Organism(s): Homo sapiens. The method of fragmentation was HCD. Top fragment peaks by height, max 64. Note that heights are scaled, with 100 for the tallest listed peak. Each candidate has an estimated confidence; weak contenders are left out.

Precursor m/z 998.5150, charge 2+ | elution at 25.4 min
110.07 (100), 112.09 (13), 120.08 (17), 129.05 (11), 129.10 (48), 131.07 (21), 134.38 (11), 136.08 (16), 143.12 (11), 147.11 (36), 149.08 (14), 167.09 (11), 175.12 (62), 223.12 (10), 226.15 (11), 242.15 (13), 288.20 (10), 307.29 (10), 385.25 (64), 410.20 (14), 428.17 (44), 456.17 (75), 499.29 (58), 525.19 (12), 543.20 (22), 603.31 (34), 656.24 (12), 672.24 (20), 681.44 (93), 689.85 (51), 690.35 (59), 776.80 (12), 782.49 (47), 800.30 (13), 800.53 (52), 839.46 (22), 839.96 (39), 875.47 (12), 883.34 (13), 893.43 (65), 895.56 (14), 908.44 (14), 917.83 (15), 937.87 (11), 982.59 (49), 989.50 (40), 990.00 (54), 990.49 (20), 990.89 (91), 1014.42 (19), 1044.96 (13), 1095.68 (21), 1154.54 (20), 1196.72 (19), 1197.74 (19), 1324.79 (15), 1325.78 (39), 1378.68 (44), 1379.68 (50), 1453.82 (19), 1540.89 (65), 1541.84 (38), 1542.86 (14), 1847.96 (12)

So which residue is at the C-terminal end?
Arginine, i.e. R.

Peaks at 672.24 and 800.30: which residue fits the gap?
With a residue mass of 128.06, glutamine (Q) matches the gap of 128.06.

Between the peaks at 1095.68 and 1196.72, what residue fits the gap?
The gap is 101.04, which matches threonine (T), residue mass 101.05.

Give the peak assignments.
175.12: y1; 288.20: y2; 385.25: y3; 681.44: y6; 782.49: y7; 895.56: y8; 982.59: y9; 1095.68: y10; 1196.72: y11; 1324.79: y12; 1453.82: y13; 1540.89: y14; 839.46: y15^2+; 456.17: b4; 543.20: b5; 672.24: b6; 800.30: b7; 1014.42: b9; 525.19: b5-18; 883.34: b8-18; 428.17: a4; 989.50: p-18^2+; 990.00: p-17^2+; 226.15: internal KP; 110.07: imm H; 112.09: imm R-17; 839.96: y15^2+ M+1

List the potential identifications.
SC[Carbamidomethyl]AHSEQTLSLTPAKPIR - near certain

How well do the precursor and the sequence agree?
Compared with the calculated m/z (998.5177), the error amounts to -2.7 ppm.

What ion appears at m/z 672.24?
The ion at m/z 672.24 is b6, corresponding to the first 6 residues (SCAHSE), charge 1+.

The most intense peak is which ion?
The ion at m/z 110.07 is imm H, corresponding to the immonium ion of histidine.